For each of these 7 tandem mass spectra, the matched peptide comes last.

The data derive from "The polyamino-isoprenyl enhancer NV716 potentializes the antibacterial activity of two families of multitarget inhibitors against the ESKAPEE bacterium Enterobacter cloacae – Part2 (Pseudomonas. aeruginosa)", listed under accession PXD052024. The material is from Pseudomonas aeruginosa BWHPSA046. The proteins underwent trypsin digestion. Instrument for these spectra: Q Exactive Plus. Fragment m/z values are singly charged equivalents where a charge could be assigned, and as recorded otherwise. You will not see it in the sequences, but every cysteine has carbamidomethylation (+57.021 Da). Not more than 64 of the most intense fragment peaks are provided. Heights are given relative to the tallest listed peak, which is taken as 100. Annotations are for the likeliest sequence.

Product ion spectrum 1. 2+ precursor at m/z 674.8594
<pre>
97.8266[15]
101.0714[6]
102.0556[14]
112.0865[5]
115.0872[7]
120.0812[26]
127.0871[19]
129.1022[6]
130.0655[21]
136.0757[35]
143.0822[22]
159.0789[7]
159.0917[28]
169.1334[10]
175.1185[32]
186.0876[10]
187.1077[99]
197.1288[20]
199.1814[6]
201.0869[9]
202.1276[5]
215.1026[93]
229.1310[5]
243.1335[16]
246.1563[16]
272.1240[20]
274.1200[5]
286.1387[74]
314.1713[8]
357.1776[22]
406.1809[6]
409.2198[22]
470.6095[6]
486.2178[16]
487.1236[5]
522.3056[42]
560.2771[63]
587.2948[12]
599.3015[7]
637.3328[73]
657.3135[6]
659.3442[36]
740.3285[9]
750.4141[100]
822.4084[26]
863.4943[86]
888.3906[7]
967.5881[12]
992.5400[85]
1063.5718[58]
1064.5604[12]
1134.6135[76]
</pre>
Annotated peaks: 175.1185 y1; 246.1563 y2; 409.2198 y3; 522.3056 y4; 637.3328 y5; 750.4141 y6; 863.4943 y7; 992.5400 y8; 1063.5718 y9; 1134.6135 y10; 215.1026 b2; 286.1387 b3; 357.1776 b4; 486.2178 b5; 599.3015 b6; 229.1310 y2-NH3; 187.1077 a2; 115.0872 int AA-CO; 143.0822 int AA; 201.0869 int AE; 243.1335 int EL; 272.1240 int AAE; 314.1713 int AEL; 102.0556 immonium E; 112.0865 immonium R-NH3; 136.0757 immonium Y
Proposed peptide: DVAAELLDIYAR
Probability correct: 0.99

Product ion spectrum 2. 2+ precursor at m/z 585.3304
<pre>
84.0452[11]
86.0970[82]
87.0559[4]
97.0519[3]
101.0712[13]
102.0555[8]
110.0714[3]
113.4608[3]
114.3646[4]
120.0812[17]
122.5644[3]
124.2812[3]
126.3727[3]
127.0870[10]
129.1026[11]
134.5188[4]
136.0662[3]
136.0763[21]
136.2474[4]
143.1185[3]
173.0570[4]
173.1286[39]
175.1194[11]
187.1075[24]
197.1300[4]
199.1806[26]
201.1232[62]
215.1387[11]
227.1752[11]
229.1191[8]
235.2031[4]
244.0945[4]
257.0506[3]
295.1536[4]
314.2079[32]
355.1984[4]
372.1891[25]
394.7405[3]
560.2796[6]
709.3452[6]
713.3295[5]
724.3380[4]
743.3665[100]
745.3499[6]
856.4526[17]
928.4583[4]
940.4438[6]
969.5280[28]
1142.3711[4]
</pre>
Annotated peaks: 175.1194 y1; 743.3665 y6; 372.1891 y6²⁺; 856.4526 y7; 969.5280 y8; 201.1232 b2; 314.2079 b3; 173.1286 a2; 199.1806 int II-CO; 227.1752 int II; 244.0945 int EN; 84.0452 immonium E-H2O; 86.0970 immonium L/I; 87.0559 immonium N; 102.0555 immonium E
Proposed peptide: TVIIPEENVR
Probability correct: 0.90

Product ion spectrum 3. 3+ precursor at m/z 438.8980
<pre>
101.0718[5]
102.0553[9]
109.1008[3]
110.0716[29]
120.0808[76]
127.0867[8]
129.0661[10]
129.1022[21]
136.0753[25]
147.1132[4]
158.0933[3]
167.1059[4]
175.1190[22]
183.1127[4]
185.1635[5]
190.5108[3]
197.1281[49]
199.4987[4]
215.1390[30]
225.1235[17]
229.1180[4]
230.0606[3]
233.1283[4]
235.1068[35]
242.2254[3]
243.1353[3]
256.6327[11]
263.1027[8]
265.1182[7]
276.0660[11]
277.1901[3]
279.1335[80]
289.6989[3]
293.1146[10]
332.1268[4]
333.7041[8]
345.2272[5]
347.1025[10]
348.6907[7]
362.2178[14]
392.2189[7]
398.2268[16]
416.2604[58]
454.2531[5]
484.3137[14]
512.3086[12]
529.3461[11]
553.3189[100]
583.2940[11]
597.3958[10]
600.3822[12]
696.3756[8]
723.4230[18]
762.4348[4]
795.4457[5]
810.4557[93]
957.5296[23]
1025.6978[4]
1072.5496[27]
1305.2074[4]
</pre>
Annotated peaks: 175.1190 y1; 345.2272 y3; 416.2604 y4; 553.3189 y5; 333.7041 y6²⁺; 723.4230 y7; 362.2178 y7²⁺; 810.4557 y8; 957.5296 y9; 1072.5496 y10; 243.1353 b2; 158.0933 y1-NH3; 225.1235 b2-H2O; 102.0553 a1; 215.1390 a2; 229.1180 int LD; 235.1068 int FS; 263.1027 int DF; 110.0716 immonium H; 120.0808 immonium F
Proposed peptide: ELDFSGIHAAVR
Probability correct: 0.99

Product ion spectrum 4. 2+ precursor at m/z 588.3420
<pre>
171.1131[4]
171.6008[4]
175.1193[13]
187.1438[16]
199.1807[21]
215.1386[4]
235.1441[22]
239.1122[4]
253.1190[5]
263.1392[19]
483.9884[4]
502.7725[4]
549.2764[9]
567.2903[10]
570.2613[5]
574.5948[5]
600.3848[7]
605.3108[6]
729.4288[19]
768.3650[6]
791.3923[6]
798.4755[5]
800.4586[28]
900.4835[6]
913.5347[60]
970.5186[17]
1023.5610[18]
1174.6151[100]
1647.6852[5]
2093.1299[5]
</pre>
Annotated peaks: 175.1193 y1; 600.3848 y5; 729.4288 y6; 800.4586 y7; 913.5347 y8; 263.1392 b2; 235.1441 a2
Proposed peptide: YVLAEIQALR
Probability correct: 0.99

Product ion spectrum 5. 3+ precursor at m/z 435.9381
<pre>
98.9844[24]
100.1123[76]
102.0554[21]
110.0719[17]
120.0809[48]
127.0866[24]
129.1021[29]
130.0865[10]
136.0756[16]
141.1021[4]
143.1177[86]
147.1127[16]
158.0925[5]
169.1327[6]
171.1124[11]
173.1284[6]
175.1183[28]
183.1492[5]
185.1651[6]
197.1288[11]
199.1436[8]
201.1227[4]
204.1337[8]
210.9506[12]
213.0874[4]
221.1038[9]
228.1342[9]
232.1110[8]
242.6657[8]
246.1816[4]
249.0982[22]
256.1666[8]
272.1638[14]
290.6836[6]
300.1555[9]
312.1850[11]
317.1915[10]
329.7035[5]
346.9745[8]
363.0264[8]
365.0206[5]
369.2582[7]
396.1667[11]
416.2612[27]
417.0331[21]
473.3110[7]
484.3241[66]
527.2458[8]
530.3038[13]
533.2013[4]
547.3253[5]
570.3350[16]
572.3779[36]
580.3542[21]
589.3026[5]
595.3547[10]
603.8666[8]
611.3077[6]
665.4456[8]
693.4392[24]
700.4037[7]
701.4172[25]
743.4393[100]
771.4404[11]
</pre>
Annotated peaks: 175.1183 y1; 484.3241 y4; 242.6657 y4²⁺; 547.3253 y9²⁺; 603.8666 y10²⁺; 369.2582 b3; 580.3542 b5; 290.6836 b5²⁺; 693.4392 b6; 158.0925 y1-NH3; 595.3547 y5-H2O; 185.1651 a2; 665.4456 a6; 102.0554 immonium E
Proposed peptide: VIRPNLEPVIR
Probability correct: 0.99

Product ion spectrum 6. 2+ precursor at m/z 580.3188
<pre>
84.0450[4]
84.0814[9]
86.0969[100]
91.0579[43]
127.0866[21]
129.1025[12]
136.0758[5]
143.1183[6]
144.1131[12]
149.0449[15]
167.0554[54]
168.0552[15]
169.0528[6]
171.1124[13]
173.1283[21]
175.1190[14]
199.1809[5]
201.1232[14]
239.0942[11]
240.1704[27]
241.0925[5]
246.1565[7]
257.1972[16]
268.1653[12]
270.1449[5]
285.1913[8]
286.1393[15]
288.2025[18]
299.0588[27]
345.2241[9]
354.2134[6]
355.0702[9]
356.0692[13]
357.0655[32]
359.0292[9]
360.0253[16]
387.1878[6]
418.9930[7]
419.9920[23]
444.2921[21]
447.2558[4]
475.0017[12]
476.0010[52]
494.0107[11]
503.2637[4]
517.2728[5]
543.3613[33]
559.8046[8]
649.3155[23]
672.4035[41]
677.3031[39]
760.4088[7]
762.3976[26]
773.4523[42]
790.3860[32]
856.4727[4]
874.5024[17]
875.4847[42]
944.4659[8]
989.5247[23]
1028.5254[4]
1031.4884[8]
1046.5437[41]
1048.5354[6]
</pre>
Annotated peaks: 175.1190 y1; 246.1565 y2; 345.2241 y3; 444.2921 y4; 543.3613 y5; 672.4035 y6; 773.4523 y7; 874.5024 y8; 989.5247 y9; 1046.5437 y10; 171.1124 b2; 286.1393 b3; 387.1878 b4; 143.1183 a2; 84.0450 immonium E-H2O; 86.0969 immonium L/I
Proposed peptide: LGDTTEVVVAR
Probability correct: 0.99

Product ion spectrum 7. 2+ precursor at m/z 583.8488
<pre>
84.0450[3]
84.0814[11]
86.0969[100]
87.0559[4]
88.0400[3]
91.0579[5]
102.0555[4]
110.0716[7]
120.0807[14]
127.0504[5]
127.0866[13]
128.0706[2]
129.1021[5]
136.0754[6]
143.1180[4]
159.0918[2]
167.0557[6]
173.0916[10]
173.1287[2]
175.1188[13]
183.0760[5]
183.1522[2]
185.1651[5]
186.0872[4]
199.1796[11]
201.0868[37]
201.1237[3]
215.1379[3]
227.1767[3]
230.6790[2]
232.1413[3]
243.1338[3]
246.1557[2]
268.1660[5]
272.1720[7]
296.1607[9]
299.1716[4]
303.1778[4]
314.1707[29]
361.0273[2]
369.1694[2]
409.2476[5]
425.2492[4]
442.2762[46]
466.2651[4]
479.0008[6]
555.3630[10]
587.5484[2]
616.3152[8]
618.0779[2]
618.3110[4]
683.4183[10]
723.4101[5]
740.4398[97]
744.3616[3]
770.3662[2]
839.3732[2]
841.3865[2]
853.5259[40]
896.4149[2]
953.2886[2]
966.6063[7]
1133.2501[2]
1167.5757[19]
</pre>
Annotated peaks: 175.1188 y1; 232.1413 y2; 442.2762 y4; 555.3630 y5; 683.4183 y6; 740.4398 y7; 853.5259 y8; 966.6063 y9; 201.0868 b2; 314.1707 b3; 425.2492 y4-NH3; 723.4101 y7-NH3; 183.0760 b2-H2O; 296.1607 b3-H2O; 409.2476 b4-H2O; 466.2651 b5-H2O; 102.0555 a1; 173.0916 a2; 186.0872 int GQ; 199.1796 int LL-CO; 227.1767 int LL; 268.1660 int PLG; 299.1716 int LGQ; 84.0450 immonium E-H2O; 86.0969 immonium L/I
Proposed peptide: EALLGQIPLGR
Probability correct: 0.99